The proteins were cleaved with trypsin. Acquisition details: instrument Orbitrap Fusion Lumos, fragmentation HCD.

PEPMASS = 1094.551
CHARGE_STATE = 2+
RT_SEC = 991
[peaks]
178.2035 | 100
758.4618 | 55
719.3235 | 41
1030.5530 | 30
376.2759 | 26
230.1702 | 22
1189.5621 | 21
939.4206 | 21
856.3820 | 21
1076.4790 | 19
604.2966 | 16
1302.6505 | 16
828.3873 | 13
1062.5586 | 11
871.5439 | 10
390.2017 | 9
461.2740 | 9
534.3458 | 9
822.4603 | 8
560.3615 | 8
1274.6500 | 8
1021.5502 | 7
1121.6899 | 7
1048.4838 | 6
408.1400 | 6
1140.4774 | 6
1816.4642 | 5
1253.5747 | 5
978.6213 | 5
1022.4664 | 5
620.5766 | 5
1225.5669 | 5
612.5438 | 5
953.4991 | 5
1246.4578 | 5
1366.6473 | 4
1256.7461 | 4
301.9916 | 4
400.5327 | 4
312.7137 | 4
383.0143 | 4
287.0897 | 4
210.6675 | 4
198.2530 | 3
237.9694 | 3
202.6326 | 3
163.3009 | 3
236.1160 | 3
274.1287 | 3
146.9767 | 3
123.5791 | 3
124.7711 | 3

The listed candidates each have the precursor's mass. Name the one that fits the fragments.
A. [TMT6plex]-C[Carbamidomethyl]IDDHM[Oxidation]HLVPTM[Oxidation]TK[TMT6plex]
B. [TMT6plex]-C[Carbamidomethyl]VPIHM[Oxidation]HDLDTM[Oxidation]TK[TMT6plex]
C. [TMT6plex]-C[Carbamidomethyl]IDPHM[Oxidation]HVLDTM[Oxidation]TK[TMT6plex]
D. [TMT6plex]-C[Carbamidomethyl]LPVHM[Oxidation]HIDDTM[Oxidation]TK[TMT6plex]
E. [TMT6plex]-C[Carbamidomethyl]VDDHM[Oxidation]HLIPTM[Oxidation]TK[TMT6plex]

The peptide is [TMT6plex]-C[Carbamidomethyl]VDDHM[Oxidation]HLIPTM[Oxidation]TK[TMT6plex] (E). Matches (b and y ions) = 5 for A, 4 for B, 4 for C, 3 for D and 8 for E.

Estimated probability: 99%
Fragment assignments: 376.2759 (y1), 822.4603 (y5), 390.2017 (b1), 604.2966 (b3), 719.3235 (b4), 856.3820 (b5), 1140.4774 (b7), 1366.6473 (b9), 560.3615 (y3-CH4SO), 758.4618 (y5-CH4SO), 871.5439 (y6-CH4SO), 1121.6899 (y8-CH4SO), 939.4206 (b6-CH4SO), 1076.4790 (b7-CH4SO), 1189.5621 (b8-CH4SO), 1302.6505 (b9-CH4SO), 461.2740 (a2), 828.3873 (a5), 1062.5586 (parent-CH4SO^2), 230.1702 (whole tag)